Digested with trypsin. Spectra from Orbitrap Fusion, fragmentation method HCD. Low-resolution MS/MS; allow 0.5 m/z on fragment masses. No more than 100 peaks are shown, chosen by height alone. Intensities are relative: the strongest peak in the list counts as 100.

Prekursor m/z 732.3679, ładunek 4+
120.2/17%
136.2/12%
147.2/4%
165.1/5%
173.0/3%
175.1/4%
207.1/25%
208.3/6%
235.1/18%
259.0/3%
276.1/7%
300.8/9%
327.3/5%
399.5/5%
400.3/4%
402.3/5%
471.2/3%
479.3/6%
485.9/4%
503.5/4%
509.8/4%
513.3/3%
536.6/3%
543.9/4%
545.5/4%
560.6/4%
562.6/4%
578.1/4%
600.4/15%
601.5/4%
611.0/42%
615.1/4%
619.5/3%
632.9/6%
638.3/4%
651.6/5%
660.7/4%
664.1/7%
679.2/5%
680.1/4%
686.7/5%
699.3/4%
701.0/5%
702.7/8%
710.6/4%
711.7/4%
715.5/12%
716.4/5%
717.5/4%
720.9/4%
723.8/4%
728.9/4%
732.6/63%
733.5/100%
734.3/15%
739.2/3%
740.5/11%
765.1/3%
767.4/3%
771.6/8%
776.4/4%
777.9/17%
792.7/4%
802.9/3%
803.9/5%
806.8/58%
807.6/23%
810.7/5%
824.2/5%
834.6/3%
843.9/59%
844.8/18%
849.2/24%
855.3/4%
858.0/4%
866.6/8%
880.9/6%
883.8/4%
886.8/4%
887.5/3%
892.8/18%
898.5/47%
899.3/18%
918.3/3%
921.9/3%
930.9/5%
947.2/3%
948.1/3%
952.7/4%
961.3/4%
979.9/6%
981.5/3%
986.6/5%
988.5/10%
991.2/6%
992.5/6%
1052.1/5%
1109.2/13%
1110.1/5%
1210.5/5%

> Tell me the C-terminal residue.
That is arginine (R).

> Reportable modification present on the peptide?
No, none.

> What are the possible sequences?
AYFQSINQDQKYNTRPSDGLPTGAVR, 0.99

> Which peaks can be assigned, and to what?
120.2,imm(F)
136.2,imm(Y)
175.1,y1
207.1,a2
235.1,b2
300.8,y6++
402.3,y4
600.4,y6
601.5,y6 iso1
664.1,y13++
720.9,y14++
806.8,y22+++
849.2,y23+++
866.6,y16++
898.5,y24+++
930.9,y17++
1052.1,y19++
1109.2,y20++

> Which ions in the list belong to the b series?
b2.

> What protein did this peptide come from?
DNA polymerase I (polA, A0A1S1P3R8), residues 31 to 56.

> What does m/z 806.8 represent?
m/z: 806.8 | Ion: y22+++ | Description: the last 22 residues (SINQDQKYNTRPSDGLPTGAVR), charge 3+

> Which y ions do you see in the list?
y1, y4, y6, y13, y14, y16, y17, y19, y20, y22, y23 and y24.